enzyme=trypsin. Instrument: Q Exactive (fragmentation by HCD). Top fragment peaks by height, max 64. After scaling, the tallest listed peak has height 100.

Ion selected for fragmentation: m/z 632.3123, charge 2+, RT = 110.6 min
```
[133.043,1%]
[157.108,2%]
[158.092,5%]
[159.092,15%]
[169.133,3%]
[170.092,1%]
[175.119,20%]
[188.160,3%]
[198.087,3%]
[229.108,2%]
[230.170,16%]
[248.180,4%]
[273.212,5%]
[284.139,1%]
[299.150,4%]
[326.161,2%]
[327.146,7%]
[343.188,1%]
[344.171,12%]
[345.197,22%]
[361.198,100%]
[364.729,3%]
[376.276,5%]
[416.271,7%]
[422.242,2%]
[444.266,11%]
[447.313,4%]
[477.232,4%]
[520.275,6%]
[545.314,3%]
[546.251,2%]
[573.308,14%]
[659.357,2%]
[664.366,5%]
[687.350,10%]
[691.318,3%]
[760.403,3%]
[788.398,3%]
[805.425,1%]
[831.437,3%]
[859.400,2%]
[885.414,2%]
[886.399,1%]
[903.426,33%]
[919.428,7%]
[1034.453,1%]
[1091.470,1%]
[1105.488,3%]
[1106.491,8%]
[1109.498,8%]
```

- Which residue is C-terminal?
  The residue is arginine (R).

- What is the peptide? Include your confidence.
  {"(+229.16)-DVENTDWR": "very strong"}

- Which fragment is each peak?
  y2 361.20
b6 903.43
b1 345.20
y1 175.12
cleaved tag 230.17
immonium W 159.09
b3 573.31
y2-NH3 344.17
b2 444.27
b4 687.35
a2 416.27
y7 919.43
y1-NH3 158.09
y5 691.32
b5 788.40
a3 545.31
a5 760.40
b6-H2O 885.41
y1-H2O 157.11
a4 659.36
b6-NH3 886.40
y2-H2O 343.19